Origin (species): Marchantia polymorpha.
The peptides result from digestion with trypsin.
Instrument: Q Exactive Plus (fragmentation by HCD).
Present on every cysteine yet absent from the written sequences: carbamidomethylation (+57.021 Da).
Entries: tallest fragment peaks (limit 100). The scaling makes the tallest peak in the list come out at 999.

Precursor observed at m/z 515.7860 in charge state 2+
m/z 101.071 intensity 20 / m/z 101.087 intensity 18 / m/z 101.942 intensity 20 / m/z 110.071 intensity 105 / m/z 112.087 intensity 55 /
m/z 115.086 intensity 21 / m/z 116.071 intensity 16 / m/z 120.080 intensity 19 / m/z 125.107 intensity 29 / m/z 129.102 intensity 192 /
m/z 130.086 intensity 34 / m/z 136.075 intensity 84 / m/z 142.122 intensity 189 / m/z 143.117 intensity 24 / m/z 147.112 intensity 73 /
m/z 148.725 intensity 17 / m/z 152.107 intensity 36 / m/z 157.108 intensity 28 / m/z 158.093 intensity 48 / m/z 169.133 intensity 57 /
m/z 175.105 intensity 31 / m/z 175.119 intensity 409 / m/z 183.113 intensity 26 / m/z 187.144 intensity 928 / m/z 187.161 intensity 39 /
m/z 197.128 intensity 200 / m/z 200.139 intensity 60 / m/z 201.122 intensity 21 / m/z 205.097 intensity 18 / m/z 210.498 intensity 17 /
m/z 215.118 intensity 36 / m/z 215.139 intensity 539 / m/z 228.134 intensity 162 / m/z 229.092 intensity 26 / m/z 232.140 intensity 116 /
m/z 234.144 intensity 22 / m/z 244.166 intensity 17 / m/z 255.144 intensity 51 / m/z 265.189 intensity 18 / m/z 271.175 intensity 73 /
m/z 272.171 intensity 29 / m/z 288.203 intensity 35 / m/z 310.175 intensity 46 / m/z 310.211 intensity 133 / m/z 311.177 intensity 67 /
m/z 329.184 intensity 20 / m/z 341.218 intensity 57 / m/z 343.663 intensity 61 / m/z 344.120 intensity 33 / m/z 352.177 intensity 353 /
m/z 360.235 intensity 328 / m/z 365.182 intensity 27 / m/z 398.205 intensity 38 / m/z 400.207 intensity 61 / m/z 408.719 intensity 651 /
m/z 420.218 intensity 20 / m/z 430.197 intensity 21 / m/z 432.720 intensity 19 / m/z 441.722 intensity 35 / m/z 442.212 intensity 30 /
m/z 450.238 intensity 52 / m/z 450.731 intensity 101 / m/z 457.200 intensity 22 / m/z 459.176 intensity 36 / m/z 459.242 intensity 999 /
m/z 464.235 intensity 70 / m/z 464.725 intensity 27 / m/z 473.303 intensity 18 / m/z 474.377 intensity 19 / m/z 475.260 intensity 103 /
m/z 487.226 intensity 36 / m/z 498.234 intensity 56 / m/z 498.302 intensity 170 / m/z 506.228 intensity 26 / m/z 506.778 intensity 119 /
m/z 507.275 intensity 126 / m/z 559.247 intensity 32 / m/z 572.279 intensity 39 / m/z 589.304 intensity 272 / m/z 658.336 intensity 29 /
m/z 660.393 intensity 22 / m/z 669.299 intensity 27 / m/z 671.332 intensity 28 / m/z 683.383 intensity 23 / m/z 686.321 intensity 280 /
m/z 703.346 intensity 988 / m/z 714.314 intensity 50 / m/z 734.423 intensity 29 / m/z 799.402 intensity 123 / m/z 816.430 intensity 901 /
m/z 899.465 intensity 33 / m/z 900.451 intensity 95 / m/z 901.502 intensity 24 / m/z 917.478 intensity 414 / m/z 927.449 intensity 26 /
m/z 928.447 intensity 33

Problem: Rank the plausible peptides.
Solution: ITINNDKGR - secure

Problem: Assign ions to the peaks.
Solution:
112.087: immonium R-NH3
157.108: y(1)-H2O+
158.093: y(1)-NH3+
175.119: y(1)+
187.144: a(2)+
197.128: b(2)-H2O+
200.139: int IN-CO
215.139: b(2)+
228.134: int IN
229.092: int NN
232.140: y(2)+
310.211: b(3)-H2O+
329.184: int TIN
343.663: y(6)-NH3++
344.120: int NND
352.177: y(6)++
360.235: y(3)+
400.207: y(7)-NH3++
408.719: y(7)++
420.218: b(8)-NH3++
450.238: y(8)-H2O++
450.731: y(8)-NH3++
457.200: int INND
459.242: y(8)++
475.260: y(4)+
506.778: precursor-H2O++
507.275: precursor-NH3++
572.279: y(5)-NH3+
589.304: y(5)+
671.332: b(6)+
686.321: y(6)-NH3+
703.346: y(6)+
799.402: y(7)-NH3+
816.430: y(7)+
899.465: y(8)-H2O+
900.451: y(8)-NH3+
917.478: y(8)+

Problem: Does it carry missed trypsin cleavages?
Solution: After K7; 1 in total.

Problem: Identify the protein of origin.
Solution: Uncharacterized protein (AXG93_3384s1240, A0A176WEL9), residues 579 to 587.

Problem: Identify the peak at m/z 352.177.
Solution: At m/z 352.177 the ion is y(6)++, which denotes the last 6 residues (NNDKGR), charge 2+.